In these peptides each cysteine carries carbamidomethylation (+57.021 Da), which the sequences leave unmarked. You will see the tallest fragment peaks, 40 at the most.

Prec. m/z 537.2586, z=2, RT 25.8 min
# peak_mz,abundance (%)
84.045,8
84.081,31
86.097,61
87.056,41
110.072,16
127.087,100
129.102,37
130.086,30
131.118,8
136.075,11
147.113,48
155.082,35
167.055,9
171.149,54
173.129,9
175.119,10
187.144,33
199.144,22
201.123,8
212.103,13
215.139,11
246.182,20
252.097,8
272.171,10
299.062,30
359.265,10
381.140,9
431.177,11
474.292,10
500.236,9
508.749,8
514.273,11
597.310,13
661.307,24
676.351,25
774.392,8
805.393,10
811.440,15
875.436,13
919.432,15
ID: GPNESDDLVK
Confidence: very high
Modified residues: none | Monoisotopic mass: 1072.5037 Da | Precursor error: -1.0 ppm | Explained intensity: 63% | Bonds covered: 8 of 9 | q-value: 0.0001 | Protein: Glucose-6-phosphate 1-dehydrogenase (G6PD, A0A671XWC8) | Protein's organism: Sparus aurata | Neutral mass: 1072.503 Da
Peak assignments: 84.045 E-H2O immonium, 84.081 K-NH3 immonium, 86.097 L/I immonium, 87.056 N immonium, 127.087 a2, 129.102 y1-H2O, 130.086 y1-NH3, 147.113 y1, 155.082 b2, 212.103 int(PN), 246.182 y2, 252.097 b3-NH3, 359.265 y3, 381.140 b4-NH3, 431.177 int(SDDL), 474.292 y4, 500.236 y9-NH3++, 508.749 y9++, 676.351 y6, 805.393 y7, 919.432 y8
Further peaks fit a co-eluting peptide: VVTIM(+15.99)QNPR/2 at m/z 537.29, with 175.119 y1, 199.144 b2, 272.171 y2, 514.273 y4, 661.307 y5, 774.392 y6, 875.436 y7

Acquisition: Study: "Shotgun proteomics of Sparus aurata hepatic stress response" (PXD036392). The sample was prepared from Sparus aurata. Experimental condition: material: liver; trial: net handling; time: 45 days. Proteins were subjected to digestion with trypsin. For these measurements the instrument was Q Exactive.